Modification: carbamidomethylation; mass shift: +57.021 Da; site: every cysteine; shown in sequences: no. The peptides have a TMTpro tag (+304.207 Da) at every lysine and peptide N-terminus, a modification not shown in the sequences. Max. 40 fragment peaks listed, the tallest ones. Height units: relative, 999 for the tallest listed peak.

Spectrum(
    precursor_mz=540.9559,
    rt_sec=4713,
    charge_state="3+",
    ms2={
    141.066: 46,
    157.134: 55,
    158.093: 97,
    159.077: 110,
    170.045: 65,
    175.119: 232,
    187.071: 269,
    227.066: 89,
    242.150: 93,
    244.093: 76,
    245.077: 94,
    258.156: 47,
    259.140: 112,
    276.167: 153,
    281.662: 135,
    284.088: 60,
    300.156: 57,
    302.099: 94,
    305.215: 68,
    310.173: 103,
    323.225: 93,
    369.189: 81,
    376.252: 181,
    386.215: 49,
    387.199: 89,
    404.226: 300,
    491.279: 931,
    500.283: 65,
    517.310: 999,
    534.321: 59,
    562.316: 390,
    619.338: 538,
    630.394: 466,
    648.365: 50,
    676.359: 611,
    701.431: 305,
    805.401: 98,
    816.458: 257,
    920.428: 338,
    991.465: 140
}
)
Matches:
- ADAGGEDAILQTR 99%
Modified residues: only the fixed ones
Chemical formula: C61[13C]7H114N18[15N]2O25
Calculated mass: 1619.8440 Da
Precursor mass error: +1.2 ppm
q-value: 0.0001
Protein's organism: Mus musculus
Precursor neutral mass: 1619.846 Da
Peaks accounted for: y1-NH3 158.09 | int DA-CO 159.08 | y1 175.12 | int DA 187.07 | int ED-H2O 227.07 | int LQ 242.15 | int DAG 244.09 | int ED 245.08 | y2-H2O 258.16 | y2-NH3 259.14 | y2 276.17 | int GED-H2O 284.09 | int DAI 300.16 | int GED 302.10 | cleaved tag 305.22 | b1 376.25 | y3-H2O 386.22 | y3-NH3 387.20 | y3 404.23 | b2 491.28 | y4-NH3 500.28 | y4 517.31 | a3 534.32 | b3 562.32 | b4 619.34 | y5 630.39 | a5 648.37 | b5 676.36 | y6 701.43 | b6 805.40 | y7 816.46 | b7 920.43 | b8 991.47

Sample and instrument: Species in the dataset: Homo sapiens and Mus musculus. Sample details: run type: fraction series; material: hippocampus; tmt channels: wild type and Crbn knockout mice (4 each); fraction: 7. Protease for the digest: trypsin. Instrument used: Orbitrap Eclipse. Fragmentation used: HCD.